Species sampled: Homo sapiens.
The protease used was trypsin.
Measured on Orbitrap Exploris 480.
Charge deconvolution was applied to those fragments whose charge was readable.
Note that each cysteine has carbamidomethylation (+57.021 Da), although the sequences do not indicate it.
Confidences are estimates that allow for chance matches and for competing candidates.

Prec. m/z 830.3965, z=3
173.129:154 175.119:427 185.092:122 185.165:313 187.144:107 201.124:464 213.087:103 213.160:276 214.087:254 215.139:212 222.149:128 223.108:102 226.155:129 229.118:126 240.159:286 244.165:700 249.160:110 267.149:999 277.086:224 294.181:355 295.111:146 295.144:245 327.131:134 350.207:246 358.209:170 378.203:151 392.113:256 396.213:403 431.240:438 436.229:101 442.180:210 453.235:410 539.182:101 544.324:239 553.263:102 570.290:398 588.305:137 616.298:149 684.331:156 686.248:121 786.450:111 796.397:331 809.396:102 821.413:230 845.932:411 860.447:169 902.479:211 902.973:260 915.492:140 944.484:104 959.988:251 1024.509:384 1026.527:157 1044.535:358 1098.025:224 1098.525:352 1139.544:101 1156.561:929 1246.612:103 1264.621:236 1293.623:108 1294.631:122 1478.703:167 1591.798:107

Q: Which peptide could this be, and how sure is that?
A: FFM[Oxidation]EDIVLANHPDIFNPDNPK
Certainty: 99%
Next best: n/a

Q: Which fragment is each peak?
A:
a2	267.149
y10	1156.561
y2	244.165
int(DI-CO)	201.124
y15 2+	845.932
y5	570.290
y18 2+	1024.509
y19 2+ M+1	1098.525
y14 2+	796.397
int(IV-CO)	185.165
int(IV)	213.160
y16 2+ M+1	902.973
int(M[Oxidation]ED)	392.113
y17 2+	959.988
b2	295.144
y19 2+	1098.025
int(M[Oxidation]E)	277.086
y16 2+	902.479
b3	442.180
y3	358.209
y13	1478.703
y6	684.331
int(FM[Oxidation])	295.111
int(NPD)	327.131
y2-H2O	226.155
int(DI)	229.118
y11 M+1	1294.631
int(PD-CO)	185.092
b5	686.248
y11	1293.623
y14	1591.798
y8	944.484
int(PD)	213.087
y5-NH3	553.263
y10-NH3	1139.544
int(LANH)	436.229
int(FM[Oxidation]ED)	539.182